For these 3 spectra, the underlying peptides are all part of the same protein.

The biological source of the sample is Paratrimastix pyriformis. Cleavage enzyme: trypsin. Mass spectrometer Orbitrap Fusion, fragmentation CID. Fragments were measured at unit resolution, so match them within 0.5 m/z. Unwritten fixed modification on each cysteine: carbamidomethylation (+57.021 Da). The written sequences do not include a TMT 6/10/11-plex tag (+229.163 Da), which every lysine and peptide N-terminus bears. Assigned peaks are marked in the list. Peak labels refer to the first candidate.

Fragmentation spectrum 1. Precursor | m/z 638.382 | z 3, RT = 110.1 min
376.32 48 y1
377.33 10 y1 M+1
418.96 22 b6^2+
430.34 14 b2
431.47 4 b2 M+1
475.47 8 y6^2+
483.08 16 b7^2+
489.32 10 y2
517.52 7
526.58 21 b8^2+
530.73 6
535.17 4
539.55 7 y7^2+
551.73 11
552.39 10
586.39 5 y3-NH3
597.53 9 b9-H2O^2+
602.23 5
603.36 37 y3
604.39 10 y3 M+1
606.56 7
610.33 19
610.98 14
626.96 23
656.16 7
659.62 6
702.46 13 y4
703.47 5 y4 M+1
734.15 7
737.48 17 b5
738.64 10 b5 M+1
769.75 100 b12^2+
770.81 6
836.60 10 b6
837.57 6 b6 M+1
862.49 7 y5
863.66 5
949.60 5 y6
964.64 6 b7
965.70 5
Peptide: TVPPIVQSCVNLK
Confidence in the match: 0.99
Other possibilities: -

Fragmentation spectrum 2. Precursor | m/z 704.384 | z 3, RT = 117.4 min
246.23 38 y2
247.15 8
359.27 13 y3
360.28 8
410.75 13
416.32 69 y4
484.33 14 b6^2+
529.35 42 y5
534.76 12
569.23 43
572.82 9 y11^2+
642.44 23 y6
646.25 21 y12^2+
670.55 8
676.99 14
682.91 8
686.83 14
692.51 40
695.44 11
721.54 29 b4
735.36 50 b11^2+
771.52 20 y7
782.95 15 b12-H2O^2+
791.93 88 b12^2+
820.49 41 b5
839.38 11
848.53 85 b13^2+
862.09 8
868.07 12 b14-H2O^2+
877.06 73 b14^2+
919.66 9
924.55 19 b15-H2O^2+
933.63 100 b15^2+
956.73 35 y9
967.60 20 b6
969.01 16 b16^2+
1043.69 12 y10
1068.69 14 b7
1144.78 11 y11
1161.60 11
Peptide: NYTLVM[Oxidation]TSGQEIIGIAR
Confidence in the match: 0.99
Other possibilities: -

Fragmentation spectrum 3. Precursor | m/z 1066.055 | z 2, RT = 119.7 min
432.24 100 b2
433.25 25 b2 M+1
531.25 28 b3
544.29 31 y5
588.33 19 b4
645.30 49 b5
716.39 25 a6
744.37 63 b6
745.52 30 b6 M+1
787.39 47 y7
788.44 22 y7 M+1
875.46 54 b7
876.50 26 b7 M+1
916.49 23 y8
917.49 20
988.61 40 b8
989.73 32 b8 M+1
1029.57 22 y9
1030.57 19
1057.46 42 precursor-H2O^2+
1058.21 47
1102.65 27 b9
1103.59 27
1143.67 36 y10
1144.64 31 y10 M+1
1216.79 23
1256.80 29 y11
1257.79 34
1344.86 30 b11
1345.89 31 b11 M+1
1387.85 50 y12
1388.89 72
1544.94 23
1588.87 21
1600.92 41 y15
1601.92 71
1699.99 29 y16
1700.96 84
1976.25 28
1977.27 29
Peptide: SDVGGVMLNIENEAQVAR
Confidence in the match: 0.99
Other possibilities: -

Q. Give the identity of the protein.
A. Acetyl-CoA synthetase (PAPYR_6378, A0ABQ8UIG0).

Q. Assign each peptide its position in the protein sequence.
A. TVPPIVQSCVNLK (80-92), SDVGGVMLNIENEAQVAR (546-563), NYTLVMTSGQEIIGIAR (792-808).

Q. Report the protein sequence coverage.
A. Together they cover 48 out of 901 residues (5%).